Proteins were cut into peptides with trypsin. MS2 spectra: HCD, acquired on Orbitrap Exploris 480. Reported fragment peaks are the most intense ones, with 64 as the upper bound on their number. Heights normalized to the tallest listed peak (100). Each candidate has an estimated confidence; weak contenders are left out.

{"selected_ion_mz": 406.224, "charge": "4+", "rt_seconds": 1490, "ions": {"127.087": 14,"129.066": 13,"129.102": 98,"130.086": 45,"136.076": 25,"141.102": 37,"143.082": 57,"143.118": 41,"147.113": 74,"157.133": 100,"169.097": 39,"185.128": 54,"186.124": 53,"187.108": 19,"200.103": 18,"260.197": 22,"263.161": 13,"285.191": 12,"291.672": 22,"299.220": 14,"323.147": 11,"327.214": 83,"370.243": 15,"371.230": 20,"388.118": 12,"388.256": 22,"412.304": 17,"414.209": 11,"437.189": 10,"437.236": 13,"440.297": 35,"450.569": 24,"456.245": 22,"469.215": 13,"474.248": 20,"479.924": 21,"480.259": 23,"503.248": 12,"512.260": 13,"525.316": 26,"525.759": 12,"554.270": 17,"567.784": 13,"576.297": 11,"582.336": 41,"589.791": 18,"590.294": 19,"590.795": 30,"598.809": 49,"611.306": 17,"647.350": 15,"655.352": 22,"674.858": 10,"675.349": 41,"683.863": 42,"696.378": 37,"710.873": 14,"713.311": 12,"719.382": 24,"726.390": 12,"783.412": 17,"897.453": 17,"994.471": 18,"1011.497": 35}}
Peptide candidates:
#1 IAAGIK[+57.0215]NNSNGHQLK | 0.85
Molecular formula: C68H116N24O22
Calculated monoisotopic mass: 1620.8696 Da
Backbone bonds with an ion: 13 of 14
Observed mass: 1620.867 Da
Matched peaks:
mz,ion
129.066,int(AG)
129.102,y1-H2O
130.086,y1-NH3
143.082,int(AA)
147.113,y1
157.133,a2
185.128,b2
200.103,int(AAG)
260.197,y2
263.161,y4++
291.672,y5++
323.147,int(GHQ)
370.243,y3-H2O
371.230,y3-NH3
388.256,y3
414.209,int(K[+57.0215]NN)
437.189,int(NGHQ)
437.236,y11+++
456.245,y12+++
479.924,y13+++
480.259,y13+++ M+1
512.260,b10-NH3++
525.316,y4
582.336,y5
590.294,y10-NH3++
598.809,y10++
655.352,y11++
674.858,y12-H2O++
675.349,y12-NH3++
683.863,y12++
696.378,y6
710.873,y13-NH3++
719.382,y13++
783.412,y7
897.453,y8
994.471,y9-NH3
1011.497,y9